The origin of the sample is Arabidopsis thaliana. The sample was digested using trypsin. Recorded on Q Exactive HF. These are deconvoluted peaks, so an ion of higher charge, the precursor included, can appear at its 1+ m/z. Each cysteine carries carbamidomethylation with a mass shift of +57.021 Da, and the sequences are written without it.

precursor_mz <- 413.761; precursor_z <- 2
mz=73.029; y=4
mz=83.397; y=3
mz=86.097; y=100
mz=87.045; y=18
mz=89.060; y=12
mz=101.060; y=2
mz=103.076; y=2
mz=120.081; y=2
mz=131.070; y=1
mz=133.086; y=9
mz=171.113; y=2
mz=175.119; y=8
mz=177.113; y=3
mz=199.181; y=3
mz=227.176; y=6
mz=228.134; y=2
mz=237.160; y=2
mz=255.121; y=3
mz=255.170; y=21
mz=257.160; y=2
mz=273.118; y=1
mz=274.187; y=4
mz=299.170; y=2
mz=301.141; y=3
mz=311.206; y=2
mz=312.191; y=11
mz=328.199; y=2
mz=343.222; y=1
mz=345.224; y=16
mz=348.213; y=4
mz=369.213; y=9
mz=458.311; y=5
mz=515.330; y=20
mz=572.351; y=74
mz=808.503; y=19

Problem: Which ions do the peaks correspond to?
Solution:
175.119  y1 +R
274.187  y2 +V
345.224  y3 +A
458.311  y4 +L
515.330  y5 +G
572.351  y6 +G
343.222  y7++ +L
255.170  b2 +[Formyl]-LL
312.191  b3 +G
369.213  b4 +G
257.160  y2-NH3
328.199  y3-NH3
237.160  b2-H2O
227.176  a2
171.113  internal LG
228.134  internal LGG
299.170  internal GGLA
86.097  immonium L/I

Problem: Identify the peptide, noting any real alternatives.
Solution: [Formyl]-LLGGLAVR, 90%

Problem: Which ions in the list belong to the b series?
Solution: b2, b3 and b4.

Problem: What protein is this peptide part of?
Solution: Small ribosomal subunit protein uS3z (RPS3A, Q9SIP7), residues 109 to 116 (not unique: other genes encoding it, 3).

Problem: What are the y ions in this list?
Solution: y1, y2, y3, y4, y5, y6 and y7.

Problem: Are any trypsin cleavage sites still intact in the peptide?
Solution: Missed sites: 0.